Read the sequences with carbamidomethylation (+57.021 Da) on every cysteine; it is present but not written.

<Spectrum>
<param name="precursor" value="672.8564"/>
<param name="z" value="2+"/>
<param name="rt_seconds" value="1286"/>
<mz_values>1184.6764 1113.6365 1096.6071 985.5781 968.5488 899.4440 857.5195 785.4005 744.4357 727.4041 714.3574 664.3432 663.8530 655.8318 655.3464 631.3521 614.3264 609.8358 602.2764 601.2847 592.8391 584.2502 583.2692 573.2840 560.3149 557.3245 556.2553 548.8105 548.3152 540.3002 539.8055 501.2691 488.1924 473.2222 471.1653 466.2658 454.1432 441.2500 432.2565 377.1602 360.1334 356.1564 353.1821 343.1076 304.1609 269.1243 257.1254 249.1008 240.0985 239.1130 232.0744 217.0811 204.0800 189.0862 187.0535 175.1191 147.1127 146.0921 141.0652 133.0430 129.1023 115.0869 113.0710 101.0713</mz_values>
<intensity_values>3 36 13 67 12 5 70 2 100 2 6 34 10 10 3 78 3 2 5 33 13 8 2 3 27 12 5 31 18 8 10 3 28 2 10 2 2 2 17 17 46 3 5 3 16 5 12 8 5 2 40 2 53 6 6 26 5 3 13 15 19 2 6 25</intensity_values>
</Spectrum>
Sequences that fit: {"CAQQLLAQKER": "firm, 99%"}
Modifications: only the fixed ones; Calculated mass: 1343.6980 Da; Intensity explained: 81%; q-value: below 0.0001; From protein: Uncharacterized protein (A0A7M7Q3P4); Protein positions: 405-415; Taxon: Nasonia vitripennis; Precursor neutral mass: 1343.698 Da; Order taken from the database: none
Explained peaks: [(744.4357, "y6+"), (631.3521, "y5+"), (857.5195, "y7+"), (985.5781, "y8+"), (204.0800, "a2+"), (360.1334, "b3+"), (232.0744, "b2+"), (1113.6365, "y9+"), (664.3432, "precursor-NH3++"), (548.8105, "y9-NH3++"), (488.1924, "b4+"), (560.3149, "y4+"), (175.1191, "y1+"), (101.0713, "imm Q"), (548.3152, "y9-H2O++"), (432.2565, "y3+"), (304.1609, "y2+"), (133.0430, "a1+"), (1096.6071, "y9-NH3+"), (592.8391, "y10++"), (557.3245, "y9++"), (968.5488, "y8-NH3+"), (257.1254, "internal-QQ"), (663.8530, "precursor-H2O++"), (471.1653, "b4-NH3+"), (584.2502, "b5-NH3+"), (714.3574, "b6+"), (614.3264, "y5-NH3+"), (343.1076, "b3-NH3+"), (1184.6764, "y10+"), (727.4041, "y6-NH3+"), (583.2692, "b5-H2O+"), (785.4005, "b7+")]

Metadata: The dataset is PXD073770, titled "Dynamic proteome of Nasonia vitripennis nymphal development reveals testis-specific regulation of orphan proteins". The sample analysed here came from Nasonia vitripennis. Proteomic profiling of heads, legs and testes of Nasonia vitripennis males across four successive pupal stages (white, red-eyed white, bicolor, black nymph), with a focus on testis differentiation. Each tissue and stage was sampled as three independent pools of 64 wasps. Digestion protease: trypsin. The mass spectrometer was Q Exactive HF.